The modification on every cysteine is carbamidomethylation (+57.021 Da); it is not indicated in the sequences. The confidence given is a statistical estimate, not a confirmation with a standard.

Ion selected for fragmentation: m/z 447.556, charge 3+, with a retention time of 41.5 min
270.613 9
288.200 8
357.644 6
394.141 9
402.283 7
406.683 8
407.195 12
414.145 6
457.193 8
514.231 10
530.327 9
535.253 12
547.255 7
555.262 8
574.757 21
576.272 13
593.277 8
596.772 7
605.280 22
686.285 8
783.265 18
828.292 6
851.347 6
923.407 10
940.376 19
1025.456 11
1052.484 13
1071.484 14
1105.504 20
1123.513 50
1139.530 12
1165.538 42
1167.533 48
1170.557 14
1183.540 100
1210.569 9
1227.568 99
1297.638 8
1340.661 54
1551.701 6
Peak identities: 1227.568 y10; 605.280 y10-H2O++; 940.376 b8; 1170.557 y9; 1052.484 y8-NH3; 535.253 y8++; 530.327 y4; 288.200 y2
Candidate: LGTQEFPEILR and a calcium ion in place of two protons (+37.947 Da), position not fixed by the fragments
ID confidence: high, 90%

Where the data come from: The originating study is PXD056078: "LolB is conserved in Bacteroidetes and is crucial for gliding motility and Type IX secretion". Taxon: Flavobacterium johnsoniae. The digest was prepared with trypsin. Instrument of acquisition: timsTOF Pro.